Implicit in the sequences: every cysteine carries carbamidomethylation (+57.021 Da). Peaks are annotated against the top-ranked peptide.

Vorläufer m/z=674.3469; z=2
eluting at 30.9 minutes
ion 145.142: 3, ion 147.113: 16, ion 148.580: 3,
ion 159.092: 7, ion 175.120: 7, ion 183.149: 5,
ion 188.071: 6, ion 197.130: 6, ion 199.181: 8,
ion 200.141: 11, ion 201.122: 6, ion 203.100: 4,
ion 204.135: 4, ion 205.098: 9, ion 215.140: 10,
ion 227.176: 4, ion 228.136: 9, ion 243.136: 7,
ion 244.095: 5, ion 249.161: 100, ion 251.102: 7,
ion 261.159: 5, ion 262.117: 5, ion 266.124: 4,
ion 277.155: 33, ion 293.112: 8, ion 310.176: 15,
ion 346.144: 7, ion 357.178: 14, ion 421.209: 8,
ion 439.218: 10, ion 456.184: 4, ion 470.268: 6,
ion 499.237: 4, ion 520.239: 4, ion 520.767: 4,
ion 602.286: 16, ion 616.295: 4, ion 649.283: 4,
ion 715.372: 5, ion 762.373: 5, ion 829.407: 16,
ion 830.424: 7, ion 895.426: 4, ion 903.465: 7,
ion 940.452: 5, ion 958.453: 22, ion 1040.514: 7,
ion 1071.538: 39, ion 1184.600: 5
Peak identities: y1 (147.113); y2 (310.176); y3 (439.218); y4 (602.286); y5 (715.372); y6 (829.407); y7 (958.453); y8 (1071.538); y9 (1184.600); b2 (277.155); y3-H2O (421.209); y7-H2O (940.452); b5-NH3 (616.295); a2 (249.161); II-CO internal (199.181); NI-CO internal (200.141); IE-CO internal (215.140); II internal (227.176); NI internal (228.136); IE internal (243.136); EN internal (244.095); YE internal (293.112); IEN internal (357.178); ENIY internal (520.239)
Top candidate: YIIENIYEYK
Match probability: 99%
Mods: none | Formula: C65H94N12O19 | Explained intensity: 73% | Bonds covered: 9 of 9 | Observed mass: 1346.679 Da | Order not shown by the fragments: none

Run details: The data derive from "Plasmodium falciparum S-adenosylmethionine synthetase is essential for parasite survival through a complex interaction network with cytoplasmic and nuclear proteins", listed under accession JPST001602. Experimental condition: organism: Plasmodium falciparum; strain: NF54; extract: streptavidin pull-down of biotinylated proteins; method: nanoLC-MS/MS Orbitrap Exploris 480 DDA positive mode. Protease: trypsin. MS/MS fragmentation: HCD.